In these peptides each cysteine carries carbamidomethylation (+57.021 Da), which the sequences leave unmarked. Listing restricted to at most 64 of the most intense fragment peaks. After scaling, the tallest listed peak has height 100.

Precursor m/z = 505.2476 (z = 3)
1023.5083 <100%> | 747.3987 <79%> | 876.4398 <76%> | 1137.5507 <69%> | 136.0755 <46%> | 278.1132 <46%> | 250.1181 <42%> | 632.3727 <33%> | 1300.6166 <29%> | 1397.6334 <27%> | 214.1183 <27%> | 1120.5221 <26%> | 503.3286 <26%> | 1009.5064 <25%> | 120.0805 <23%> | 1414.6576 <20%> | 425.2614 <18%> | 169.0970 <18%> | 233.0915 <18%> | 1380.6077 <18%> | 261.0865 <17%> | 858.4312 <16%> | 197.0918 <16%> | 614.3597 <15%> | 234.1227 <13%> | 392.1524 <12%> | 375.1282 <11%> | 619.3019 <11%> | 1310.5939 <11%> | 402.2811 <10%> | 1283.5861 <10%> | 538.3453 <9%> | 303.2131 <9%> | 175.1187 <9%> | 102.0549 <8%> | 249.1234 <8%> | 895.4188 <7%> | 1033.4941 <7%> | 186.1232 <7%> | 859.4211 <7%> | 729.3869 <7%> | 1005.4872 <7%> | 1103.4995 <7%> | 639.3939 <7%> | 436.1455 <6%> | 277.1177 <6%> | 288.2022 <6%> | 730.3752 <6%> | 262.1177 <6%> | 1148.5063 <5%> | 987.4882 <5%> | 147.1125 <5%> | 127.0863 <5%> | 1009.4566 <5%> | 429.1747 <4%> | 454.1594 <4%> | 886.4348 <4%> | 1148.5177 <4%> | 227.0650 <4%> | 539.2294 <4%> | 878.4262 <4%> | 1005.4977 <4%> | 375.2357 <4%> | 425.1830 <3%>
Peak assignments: 147.1125 is y1; 303.2131 is y2; 402.2811 is y3; 503.3286 is y4; 632.3727 is y5; 747.3987 is y6; 876.4398 is y7; 1023.5083 is y8; 1137.5507 is y9; 1300.6166 is y10; 1414.6576 is y11; 214.1183 is b2; 614.3597 is y5-H2O; 729.3869 is y6-H2O; 730.3752 is y6-NH3; 858.4312 is y7-H2O; 859.4211 is y7-NH3; 1005.4977 is y8-H2O; 1120.5221 is y9-NH3; 1283.5861 is y10-NH3; 1397.6334 is y11-NH3; 197.0918 is b2-NH3; 186.1232 is a2; 234.1227 is internal-NF-CO; 249.1234 is internal-FE-CO; 250.1181 is internal-NY-CO; 262.1177 is internal-NF; 277.1177 is internal-FE; 278.1132 is internal-NY; 392.1524 is internal-NYN; 425.1830 is internal-YNF; 102.0549 is E immonium; 120.0805 is F immonium; 136.0755 is Y immonium
Putative IDs:
1. VNYNFEDETVRK - firm, 99%
Modified residues: none; Theoretical neutral mass: 1512.7209 Da; Precursor error: +0.1 ppm; Matched intensity: 76%; Cleavages seen: 11 of 11; Measured neutral mass: 1512.721 Da

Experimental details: The protease here was trypsin. Instrument used: Orbitrap Fusion Lumos.